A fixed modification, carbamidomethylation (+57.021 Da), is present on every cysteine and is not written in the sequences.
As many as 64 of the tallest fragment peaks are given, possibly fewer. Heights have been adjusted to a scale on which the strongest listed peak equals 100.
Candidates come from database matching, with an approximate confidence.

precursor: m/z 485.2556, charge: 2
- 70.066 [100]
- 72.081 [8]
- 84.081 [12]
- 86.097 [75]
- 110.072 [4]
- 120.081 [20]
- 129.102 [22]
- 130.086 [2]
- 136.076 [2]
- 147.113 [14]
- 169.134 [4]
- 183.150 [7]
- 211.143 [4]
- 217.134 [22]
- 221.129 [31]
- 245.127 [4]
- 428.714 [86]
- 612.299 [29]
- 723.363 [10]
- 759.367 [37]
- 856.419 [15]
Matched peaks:
147.113	y(1)
612.299	y(6)
759.367	y(7)
856.419	y(8)
428.714	y(8) 2+
211.143	b(2)
129.102	y(1)-H2O
130.086	y(1)-NH3
183.150	a(2)
217.134	internal PF-CO
245.127	internal PF
70.066	imm P
84.081	imm K-NH3
86.097	imm L/I
120.081	imm F
136.076	imm Y
Likeliest peptide: IPFGSGTYK, probability 99%
Modified residues: none; Formula: C46H68N10O13; Share of listed intensity explained: 89%; Bonds covered: 4 of 8; Source protein: Protein OrfX2/OrfX3/P47 domain-containing protein (PP_2006, Q88LC9); Location: 127-135; Stretches of unproven order: G4-Y8

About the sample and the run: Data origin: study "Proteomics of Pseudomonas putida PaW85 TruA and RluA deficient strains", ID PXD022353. The origin of the sample is Pseudomonas putida KT2440. enzyme=trypsin. Spectra from LTQ Orbitrap XL.